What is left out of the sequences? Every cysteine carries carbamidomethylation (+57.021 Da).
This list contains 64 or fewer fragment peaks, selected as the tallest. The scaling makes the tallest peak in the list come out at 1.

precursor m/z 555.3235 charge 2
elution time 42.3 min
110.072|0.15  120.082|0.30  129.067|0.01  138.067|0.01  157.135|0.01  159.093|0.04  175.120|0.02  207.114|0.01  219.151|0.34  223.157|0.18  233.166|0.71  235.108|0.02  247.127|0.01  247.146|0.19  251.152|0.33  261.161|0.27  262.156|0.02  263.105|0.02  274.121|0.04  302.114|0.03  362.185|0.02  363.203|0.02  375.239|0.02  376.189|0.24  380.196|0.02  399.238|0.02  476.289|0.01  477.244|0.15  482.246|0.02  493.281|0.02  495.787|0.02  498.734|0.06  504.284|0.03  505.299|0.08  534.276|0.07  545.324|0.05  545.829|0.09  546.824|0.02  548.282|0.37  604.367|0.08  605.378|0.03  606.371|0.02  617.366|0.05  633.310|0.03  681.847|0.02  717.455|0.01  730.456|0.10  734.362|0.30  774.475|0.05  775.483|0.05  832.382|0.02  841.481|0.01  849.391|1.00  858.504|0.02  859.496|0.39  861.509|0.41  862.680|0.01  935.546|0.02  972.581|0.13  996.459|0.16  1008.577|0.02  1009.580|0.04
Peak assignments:
- y7, 859.496
- b2, 251.152
- b4^2, 247.146
- a2, 223.157
- immonium H, 110.072
- y8, 972.581
- y6, 730.456
- y5, 617.366
- y4, 504.284
- y2, 262.156
- b3, 380.196
- b3-18, 362.185
- y1, 175.120
- b4, 493.281
- b5, 606.371
- y3, 375.239
- y7-18, 841.481
Possible identities:
1. HLEILQ(+0.98)LSR | 99%
Modifications: deamidation on Q6; Theoretical neutral mass: 1108.6241 Da; Precursor mass error: +7.6 ppm; Intensity explained: 24%; Bonds covered: 8 of 8; Organism: Homo sapiens; Observed mass: 1108.632 Da

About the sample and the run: Taxonomy: Homo sapiens. Proteins were subjected to digestion with trypsin. Peptides were fragmented with HCD.